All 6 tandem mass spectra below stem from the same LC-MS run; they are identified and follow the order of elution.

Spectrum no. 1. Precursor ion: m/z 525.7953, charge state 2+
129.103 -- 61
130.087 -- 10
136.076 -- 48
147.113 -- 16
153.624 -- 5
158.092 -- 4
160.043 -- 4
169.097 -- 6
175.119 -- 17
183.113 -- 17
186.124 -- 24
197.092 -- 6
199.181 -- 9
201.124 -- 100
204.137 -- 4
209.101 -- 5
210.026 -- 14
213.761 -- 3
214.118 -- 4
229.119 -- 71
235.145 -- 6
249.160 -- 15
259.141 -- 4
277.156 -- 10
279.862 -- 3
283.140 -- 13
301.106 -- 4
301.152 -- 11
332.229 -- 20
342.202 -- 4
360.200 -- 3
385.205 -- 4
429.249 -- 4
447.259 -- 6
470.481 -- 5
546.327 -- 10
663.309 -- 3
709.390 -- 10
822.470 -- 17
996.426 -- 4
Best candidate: VELYVDGKK (99%)
Bond coverage: 6 of 8 | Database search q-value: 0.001 | Observed mass: 1049.576 Da
Fragment assignments: 129.103 -> y1-18, 130.087 -> y1-17, 136.076 -> imm(Y), 147.113 -> y1, 186.124 -> int(GK), 201.124 -> a2, 229.119 -> b2, 249.160 -> int(LY-28), 277.156 -> int(LY), 301.152 -> int(DGK), 332.229 -> y3, 342.202 -> b3, 429.249 -> y4-18, 447.259 -> y4, 546.327 -> y5, 709.390 -> y6, 822.470 -> y7

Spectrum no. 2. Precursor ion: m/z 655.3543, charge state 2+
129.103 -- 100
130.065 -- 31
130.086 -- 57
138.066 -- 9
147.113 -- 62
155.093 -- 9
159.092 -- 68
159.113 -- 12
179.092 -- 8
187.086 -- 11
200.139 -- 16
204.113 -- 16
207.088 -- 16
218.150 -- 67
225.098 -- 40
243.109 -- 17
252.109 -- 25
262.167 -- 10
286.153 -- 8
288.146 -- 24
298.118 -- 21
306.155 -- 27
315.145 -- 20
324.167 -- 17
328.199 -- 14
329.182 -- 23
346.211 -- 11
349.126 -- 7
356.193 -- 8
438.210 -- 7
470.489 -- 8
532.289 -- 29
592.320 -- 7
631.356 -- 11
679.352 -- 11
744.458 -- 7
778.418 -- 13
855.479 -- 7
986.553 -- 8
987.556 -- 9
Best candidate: VSHNQLVWQAK (99%)
Bond coverage: 7 of 10 | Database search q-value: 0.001 | Observed mass: 1308.694 Da
Fragment assignments: 129.103 -> y1-18, 130.086 -> y1-17, 147.113 -> y1, 159.092 -> imm(W), 159.113 -> a2, 200.139 -> y2-18, 207.088 -> int(SH-18), 218.150 -> y2, 225.098 -> int(SH), 243.109 -> int(NQ), 252.109 -> int(HN), 286.153 -> int(VW), 306.155 -> b3-18, 315.145 -> int(WQ), 324.167 -> b3, 328.199 -> y3-18, 329.182 -> y3-17, 346.211 -> y3, 356.193 -> int(NQL), 438.210 -> b4, 532.289 -> y4, 631.356 -> y5, 679.352 -> b6, 778.418 -> b7, 855.479 -> y7-17

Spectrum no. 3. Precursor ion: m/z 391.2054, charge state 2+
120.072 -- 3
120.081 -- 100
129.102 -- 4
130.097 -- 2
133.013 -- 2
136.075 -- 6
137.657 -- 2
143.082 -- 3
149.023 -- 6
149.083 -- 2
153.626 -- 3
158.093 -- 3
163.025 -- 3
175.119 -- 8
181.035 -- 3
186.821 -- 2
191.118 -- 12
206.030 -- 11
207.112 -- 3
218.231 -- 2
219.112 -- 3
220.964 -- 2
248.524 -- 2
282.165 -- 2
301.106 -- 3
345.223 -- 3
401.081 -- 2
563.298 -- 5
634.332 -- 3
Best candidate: FASMIGR (90%)
Bond coverage: 4 of 6 | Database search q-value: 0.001 | Observed mass: 780.396 Da
Fragment assignments: 120.081 -> imm(F), 158.093 -> y1-17, 175.119 -> y1, 191.118 -> a2, 219.112 -> b2, 345.223 -> y3, 563.298 -> y5, 634.332 -> y6

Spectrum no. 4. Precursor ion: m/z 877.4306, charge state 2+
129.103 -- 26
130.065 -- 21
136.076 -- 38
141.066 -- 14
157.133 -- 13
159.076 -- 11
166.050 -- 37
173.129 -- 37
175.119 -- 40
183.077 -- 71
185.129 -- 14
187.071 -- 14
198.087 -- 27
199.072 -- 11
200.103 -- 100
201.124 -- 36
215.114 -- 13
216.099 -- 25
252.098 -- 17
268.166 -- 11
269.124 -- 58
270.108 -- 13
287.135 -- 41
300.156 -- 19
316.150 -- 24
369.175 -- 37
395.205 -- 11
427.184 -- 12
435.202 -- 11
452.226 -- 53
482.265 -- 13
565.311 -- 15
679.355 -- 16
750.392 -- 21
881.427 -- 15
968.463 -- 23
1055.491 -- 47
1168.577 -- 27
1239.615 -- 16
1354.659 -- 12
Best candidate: AQSLDALSSMANIGGYR (99%)
Bond coverage: 14 of 16 | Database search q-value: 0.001 | Observed mass: 1752.847 Da
Fragment assignments: 136.076 -> imm(Y), 157.133 -> int(AL-28), 159.076 -> int(DA-28), 173.129 -> int(SL-28), 175.119 -> y1, 183.077 -> b2-17, 185.129 -> int(AL), 187.071 -> int(DA), 198.087 -> int(QS-18), 200.103 -> b2, 201.124 -> int(SL), 216.099 -> int(QS), 269.124 -> b3-18, 270.108 -> b3-17, 287.135 -> b3, 300.156 -> int(LDA), 316.150 -> int(SLD), 395.205 -> y3, 435.202 -> y4-17, 452.226 -> y4, 565.311 -> y5, 679.355 -> y6, 750.392 -> y7, 881.427 -> y8, 968.463 -> y9, 1055.491 -> y10, 1168.577 -> y11, 1239.615 -> y12, 1354.659 -> y13

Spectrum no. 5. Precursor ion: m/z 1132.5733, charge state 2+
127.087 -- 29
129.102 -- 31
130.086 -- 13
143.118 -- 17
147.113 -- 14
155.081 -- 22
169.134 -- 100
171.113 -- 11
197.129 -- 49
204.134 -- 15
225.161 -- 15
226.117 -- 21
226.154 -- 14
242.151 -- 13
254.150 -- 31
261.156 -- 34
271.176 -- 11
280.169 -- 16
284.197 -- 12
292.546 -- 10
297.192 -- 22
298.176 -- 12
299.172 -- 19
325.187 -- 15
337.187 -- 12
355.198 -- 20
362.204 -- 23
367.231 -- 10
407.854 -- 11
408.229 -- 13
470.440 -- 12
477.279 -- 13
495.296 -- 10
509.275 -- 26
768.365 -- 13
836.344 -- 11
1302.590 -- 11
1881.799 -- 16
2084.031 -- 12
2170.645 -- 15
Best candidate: IGIAGPVTGPVAQYGDMQFTGGK (90%)
Bond coverage: 9 of 22 | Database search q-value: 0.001 | Observed mass: 2263.132 Da
Fragment assignments: 129.102 -> y1-18, 130.086 -> y1-17, 143.118 -> a2, 147.113 -> y1, 171.113 -> b2, 204.134 -> y2, 226.117 -> int(AGP), 242.151 -> int(GIA), 254.150 -> int(GPV), 261.156 -> y3, 284.197 -> b3, 298.176 -> int(PVT), 299.172 -> int(VAQ), 325.187 -> int(AGPV), 355.198 -> int(GPVT), 362.204 -> y4, 509.275 -> y5, 768.365 -> y7, 1302.590 -> y12

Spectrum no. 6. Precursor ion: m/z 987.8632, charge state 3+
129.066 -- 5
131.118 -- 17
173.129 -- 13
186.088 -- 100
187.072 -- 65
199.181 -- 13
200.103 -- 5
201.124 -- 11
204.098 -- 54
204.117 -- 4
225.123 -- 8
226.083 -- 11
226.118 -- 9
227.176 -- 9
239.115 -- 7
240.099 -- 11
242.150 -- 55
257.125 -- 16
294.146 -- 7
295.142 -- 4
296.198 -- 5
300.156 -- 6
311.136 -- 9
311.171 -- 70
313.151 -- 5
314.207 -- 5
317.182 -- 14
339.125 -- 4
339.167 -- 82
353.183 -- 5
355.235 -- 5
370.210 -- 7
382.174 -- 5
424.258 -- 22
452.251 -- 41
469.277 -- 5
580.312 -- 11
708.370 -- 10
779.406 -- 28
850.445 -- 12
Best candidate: (-17.03)-QNILQQAASTILSQANQRPQSALSLLQG (90%)
Bond coverage: 9 of 27 | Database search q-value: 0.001 | Observed mass: 2960.568 Da
Fragment assignments: 173.129 -> int(LS-28), 186.088 -> y2-18, 187.072 -> y2-17, 199.181 -> int(IL-28), 200.103 -> int(QA), 201.124 -> int(LS), 204.098 -> y2, 226.083 -> b2, 226.118 -> int(PQ), 227.176 -> int(IL), 242.150 -> int(LQ), 257.125 -> int(QQ), 295.142 -> int(PQS-18), 296.198 -> int(ILS-18), 300.156 -> y3-17, 311.171 -> a3, 313.151 -> int(PQS), 314.207 -> int(ILS), 317.182 -> y3, 339.167 -> b3, 355.235 -> int(ILQ), 370.210 -> int(LQQ), 424.258 -> a4, 452.251 -> b4, 469.277 -> int(NILQ), 580.312 -> b5, 708.370 -> b6, 779.406 -> b7, 850.445 -> b8

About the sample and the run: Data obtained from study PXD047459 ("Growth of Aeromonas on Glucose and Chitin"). The study's record names Aeromonas bestiarum and Aeromonas rivuli. Sample conditions: strain: DSM 13956; material: culture supernatant (secretome); medium: M9 minimal medium with amorphous chitin 0.5 g/L. Cleaved with trypsin. Measured on Q Exactive HF (HCD).